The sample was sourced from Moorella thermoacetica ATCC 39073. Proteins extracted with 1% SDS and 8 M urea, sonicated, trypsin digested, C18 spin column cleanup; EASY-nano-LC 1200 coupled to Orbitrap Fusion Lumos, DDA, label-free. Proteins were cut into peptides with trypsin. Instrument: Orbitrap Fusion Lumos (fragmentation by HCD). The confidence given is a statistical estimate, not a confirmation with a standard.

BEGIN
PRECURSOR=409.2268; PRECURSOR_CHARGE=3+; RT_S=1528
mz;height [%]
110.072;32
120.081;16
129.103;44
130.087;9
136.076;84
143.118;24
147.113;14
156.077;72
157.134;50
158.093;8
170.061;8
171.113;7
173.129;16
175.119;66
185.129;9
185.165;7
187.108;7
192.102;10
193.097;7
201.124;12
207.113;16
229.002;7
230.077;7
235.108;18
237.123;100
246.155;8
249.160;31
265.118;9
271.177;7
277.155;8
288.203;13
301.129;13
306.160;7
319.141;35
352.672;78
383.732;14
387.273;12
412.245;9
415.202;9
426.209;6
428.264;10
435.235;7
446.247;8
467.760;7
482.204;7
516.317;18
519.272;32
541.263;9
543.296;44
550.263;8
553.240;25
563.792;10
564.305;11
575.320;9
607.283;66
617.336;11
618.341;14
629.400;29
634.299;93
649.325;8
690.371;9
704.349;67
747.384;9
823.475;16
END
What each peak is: Imm-H 110.07, y1-NH3 158.09, y1 175.12, b2 187.11, y2-NH3 271.18, y2 288.20, y6²⁺ 383.73, y3 387.27, y7²⁺ 412.25, y8-H2O²⁺ 467.76, y4 516.32, y10²⁺ 563.79, y5 629.40, y7 823.48
First choice: VSSEGHLEVLR
How sure: probable
Mods: none; Precursor error: +10.0 ppm; Intensity explained: 17%; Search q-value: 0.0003; Measured neutral mass: 1224.659 Da; Order not shown by the fragments: S3-E4